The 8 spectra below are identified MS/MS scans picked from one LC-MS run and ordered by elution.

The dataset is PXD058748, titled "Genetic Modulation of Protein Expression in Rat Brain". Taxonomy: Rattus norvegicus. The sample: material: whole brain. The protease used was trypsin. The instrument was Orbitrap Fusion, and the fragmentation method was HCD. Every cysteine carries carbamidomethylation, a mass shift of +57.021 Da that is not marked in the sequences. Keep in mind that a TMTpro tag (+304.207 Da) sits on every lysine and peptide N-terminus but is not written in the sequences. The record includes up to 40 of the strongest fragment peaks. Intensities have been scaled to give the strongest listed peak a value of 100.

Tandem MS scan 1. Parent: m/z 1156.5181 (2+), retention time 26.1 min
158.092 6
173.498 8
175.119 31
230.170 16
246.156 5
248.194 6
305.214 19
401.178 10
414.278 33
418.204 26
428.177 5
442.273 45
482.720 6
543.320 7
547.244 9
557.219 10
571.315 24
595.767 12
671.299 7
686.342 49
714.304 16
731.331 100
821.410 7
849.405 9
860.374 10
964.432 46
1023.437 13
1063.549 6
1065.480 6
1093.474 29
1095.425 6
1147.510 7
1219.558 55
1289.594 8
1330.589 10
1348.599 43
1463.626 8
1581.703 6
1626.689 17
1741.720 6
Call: HEDYDEPVYEPSENER
Certainty: very high
Fragment matches: y6 = 731.331, y10 = 1219.558, b3 = 686.342, b5 = 964.432, b1 = 442.273, y11 = 1348.599, a1 = 414.278, y1 = 175.119, b6 = 1093.474, y3 = 418.204, b2 = 571.315, tag ion = 305.214, y13 = 1626.689, y6-NH3 = 714.304, y8 = 1023.437, y3-NH3 = 401.178, y11-H2O = 1330.589, internal PSENE = 557.219, y7 = 860.374, y4 = 547.244, b4 = 849.405, y12 = 1463.626, b8 = 1289.594, a2 = 543.320, parent-H2O(2+) = 1147.510, a4 = 821.410, a6 = 1065.480, y14 = 1741.720, y1-NH3 = 158.092, b10 = 1581.703, internal PSEN = 428.177

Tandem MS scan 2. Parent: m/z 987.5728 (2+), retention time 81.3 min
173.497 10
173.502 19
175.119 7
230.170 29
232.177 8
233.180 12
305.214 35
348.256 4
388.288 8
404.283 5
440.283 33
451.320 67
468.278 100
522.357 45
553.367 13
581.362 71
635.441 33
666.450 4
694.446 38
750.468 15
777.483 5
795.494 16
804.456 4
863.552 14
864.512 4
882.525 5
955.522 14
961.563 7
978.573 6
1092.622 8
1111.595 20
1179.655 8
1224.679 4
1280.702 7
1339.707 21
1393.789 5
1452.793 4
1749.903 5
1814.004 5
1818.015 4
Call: YILTSNDIDIAK
Certainty: very high
Fragment matches: b1 = 468.278, b2 = 581.362, y1 = 451.320, y2 = 522.357, b3 = 694.446, tag ion = 305.214, a1 = 440.283, y3 = 635.441, b9 = 1339.707, b7 = 1111.595, b4 = 795.494, y4 = 750.468, y5 = 863.552, a2 = 553.367, y7 = 1092.622, y8 = 1179.655, y9 = 1280.702, y6 = 978.573, b5 = 882.525, y10 = 1393.789, b4-H2O = 777.483, b10 = 1452.793, b8 = 1224.679, a3 = 666.450, b5-H2O = 864.512

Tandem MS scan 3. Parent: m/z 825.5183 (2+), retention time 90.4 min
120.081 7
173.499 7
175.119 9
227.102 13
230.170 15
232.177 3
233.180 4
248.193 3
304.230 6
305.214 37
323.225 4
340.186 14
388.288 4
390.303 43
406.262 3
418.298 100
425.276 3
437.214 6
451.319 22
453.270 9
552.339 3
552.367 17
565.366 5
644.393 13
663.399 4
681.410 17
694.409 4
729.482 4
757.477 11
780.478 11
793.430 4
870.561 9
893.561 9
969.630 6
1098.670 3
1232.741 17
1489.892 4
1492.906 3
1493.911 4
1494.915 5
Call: LPEILVETK
Certainty: very high
Fragment matches: b1 = 418.298, a1 = 390.303, tag ion = 305.214, y1 = 451.319, y2 = 552.367, y3 = 681.410, y8 = 1232.741, internal PEI = 340.186, internal PE = 227.102, b3 = 644.393, y4 = 780.478, b4 = 757.477, y5 = 893.561, internal PEIL = 453.270, b5 = 870.561, b6 = 969.630, y3-H2O = 663.399, a4 = 729.482, b7 = 1098.670, internal PEILV = 552.339

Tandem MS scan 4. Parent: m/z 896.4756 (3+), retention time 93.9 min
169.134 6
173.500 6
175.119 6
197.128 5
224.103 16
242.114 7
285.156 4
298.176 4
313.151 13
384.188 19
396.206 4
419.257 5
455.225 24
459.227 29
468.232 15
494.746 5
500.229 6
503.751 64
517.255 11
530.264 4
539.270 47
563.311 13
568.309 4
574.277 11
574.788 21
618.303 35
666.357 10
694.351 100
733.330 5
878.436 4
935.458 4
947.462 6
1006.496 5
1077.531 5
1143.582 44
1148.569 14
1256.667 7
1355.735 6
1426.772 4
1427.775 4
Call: NSGMPSGAAAIAVLPVTLDTPMNR
Certainty: very high
Fragment matches: b4 = 694.351, y10 = 1143.582, y5 = 618.303, internal PSGAAA = 455.225, internal PSGAA = 384.188, internal PSG-H2O = 224.103, b10 = 1148.569, internal PSGA = 313.151, b3 = 563.311, y4 = 517.255, a4 = 666.357, y11 = 1256.667, internal PSG = 242.114, internal PV-CO = 169.134, y1 = 175.119, y8 = 947.462, y12 = 1355.735, y4-NH3 = 500.229, b9 = 1077.531, y6 = 733.330, b8 = 1006.496, internal PV = 197.128, b1 = 419.257, b7 = 935.458, internal PVT = 298.176, y13 iso1 = 1427.775, y13 = 1426.772, b6 = 878.436

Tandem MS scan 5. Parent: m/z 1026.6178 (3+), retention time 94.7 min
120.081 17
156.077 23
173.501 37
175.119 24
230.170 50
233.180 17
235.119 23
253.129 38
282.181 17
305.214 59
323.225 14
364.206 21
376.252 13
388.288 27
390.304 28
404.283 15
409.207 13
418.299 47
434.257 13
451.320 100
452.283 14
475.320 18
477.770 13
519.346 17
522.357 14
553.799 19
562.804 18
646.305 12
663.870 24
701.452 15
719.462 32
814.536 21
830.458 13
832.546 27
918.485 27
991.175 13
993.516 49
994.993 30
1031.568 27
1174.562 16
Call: ITLSLPGVLGLQGVKPESNDK
Certainty: high
Fragment matches: y1 = 451.320, tag ion = 305.214, y6 = 993.516, b1 = 418.299, b4 = 719.462, a1 = 390.304, b5 = 832.546, b5-H2O = 814.536, b2 = 519.346, b4-H2O = 701.452

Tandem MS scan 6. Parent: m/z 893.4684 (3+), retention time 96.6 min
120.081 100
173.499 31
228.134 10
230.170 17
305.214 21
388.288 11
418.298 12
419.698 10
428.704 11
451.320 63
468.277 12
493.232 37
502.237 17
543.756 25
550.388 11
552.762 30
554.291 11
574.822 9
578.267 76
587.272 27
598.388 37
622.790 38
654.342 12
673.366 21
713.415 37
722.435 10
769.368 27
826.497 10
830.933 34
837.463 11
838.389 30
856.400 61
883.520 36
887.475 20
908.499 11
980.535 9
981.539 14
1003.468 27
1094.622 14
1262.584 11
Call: YADDSFTSAFVSTVGIDFK
Certainty: very high
Fragment matches: imm F = 120.081, y1 = 451.320, b5 = 856.400, y2 = 598.388, y3 = 713.415, y5 = 883.520, b5-H2O = 838.389, b6 = 1003.468, b4 = 769.368, tag ion = 305.214, b3 = 654.342, b1 = 468.277, b9 = 1262.584, y4 = 826.497

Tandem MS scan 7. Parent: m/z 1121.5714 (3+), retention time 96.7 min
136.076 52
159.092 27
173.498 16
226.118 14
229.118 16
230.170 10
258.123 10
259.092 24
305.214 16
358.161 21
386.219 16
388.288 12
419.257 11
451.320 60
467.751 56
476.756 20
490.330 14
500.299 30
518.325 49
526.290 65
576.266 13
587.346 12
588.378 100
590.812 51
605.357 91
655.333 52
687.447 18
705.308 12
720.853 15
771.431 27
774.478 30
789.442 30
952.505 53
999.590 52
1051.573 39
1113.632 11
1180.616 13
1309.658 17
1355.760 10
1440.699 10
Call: GGVSPSYVEEMYFAWLENPQSVHK
Certainty: very high
Fragment matches: y2 = 588.378, b4 = 605.357, y1 = 451.320, b7 = 952.505, y6 = 999.590, imm Y = 136.076, b3 = 518.325, b8 = 1051.573, b6 = 789.442, y4 = 774.478, y6(2+) = 500.299, imm W = 159.092, internal EE = 259.092, internal VEE = 358.161, y3 = 687.447, b10 = 1309.658, internal VE = 229.118, tag ion = 305.214, internal PQ = 226.118, a3 = 490.330, b9 = 1180.616, internal PSYVE = 576.266, internal PSYVEE = 705.308, b4-H2O = 587.346, y7 = 1113.632, b2 = 419.257, b11 = 1440.699, y9 = 1355.760, internal AW = 258.123

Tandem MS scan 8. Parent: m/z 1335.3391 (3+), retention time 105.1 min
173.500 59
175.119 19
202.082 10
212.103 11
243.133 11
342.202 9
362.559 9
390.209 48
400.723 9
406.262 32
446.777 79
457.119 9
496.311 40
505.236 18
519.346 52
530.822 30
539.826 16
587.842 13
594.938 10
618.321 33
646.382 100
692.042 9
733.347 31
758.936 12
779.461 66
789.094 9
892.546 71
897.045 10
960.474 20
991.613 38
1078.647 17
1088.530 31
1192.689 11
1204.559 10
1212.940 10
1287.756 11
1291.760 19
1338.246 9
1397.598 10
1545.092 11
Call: TLPYLVSNVIELLDVDPNDQEEDGANIDLDSQR
Certainty: high
Fragment matches: b5 = 892.546, b4 = 779.461, b2 = 519.346, y3 = 390.209, b6 = 991.613, y5 = 618.321, b1 = 406.262, y6 = 733.347, y10 = 1088.530, y8 = 960.474, y1 = 175.119, b9 = 1291.760, y4 = 505.236, b7 = 1078.647, internal IE = 243.133, internal PN = 212.103, b8 = 1192.689, internal SN = 202.082, internal VIE = 342.202